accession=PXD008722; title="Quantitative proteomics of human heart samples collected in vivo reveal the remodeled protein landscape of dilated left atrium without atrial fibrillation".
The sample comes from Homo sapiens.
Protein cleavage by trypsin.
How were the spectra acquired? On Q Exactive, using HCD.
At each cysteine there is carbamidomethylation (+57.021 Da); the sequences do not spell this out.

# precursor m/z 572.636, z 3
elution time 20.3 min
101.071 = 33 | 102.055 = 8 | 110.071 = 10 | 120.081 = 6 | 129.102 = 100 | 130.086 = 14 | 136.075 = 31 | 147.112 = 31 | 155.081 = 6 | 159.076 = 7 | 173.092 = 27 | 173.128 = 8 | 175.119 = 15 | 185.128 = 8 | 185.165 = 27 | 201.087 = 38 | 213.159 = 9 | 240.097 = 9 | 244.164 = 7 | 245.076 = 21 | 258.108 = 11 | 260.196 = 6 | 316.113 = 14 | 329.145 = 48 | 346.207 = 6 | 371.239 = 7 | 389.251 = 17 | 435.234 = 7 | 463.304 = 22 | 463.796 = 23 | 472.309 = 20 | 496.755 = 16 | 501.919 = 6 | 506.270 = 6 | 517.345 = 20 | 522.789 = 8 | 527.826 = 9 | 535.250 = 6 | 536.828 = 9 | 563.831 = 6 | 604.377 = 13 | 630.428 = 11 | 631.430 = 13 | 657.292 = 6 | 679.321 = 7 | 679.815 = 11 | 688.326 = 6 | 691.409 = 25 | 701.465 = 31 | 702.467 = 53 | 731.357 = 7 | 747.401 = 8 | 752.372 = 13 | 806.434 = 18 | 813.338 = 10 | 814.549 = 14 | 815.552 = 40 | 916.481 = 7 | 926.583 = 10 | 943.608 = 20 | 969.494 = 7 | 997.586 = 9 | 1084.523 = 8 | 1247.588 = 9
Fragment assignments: 101.071 imm(Q), 129.102 y1-H2O, 130.086 y1-NH3, 136.075 imm(Y), 147.112 y1, 185.165 a2, 213.159 b2, 346.207 y6 2+, 371.239 int. TIR, 501.919 y12 3+, 517.345 y4, 535.250 int. KQYD, 604.377 y5, 679.321 y11-H2O 2+, 679.815 y11-NH3 2+, 688.326 y11 2+, 691.409 y6, 747.401 b6, 752.372 y12 2+, 806.434 y7, 969.494 y8, 1084.523 y9, 1247.588 y10
Rank 1: VLKQYDYDSSTIRK (confidence 99%)
Molecular formula: C76H122N20O25
Calculated mass: 1714.8890 Da
Share of listed intensity explained: 40%
Bonds covered: 10 of 13
Species: Homo sapiens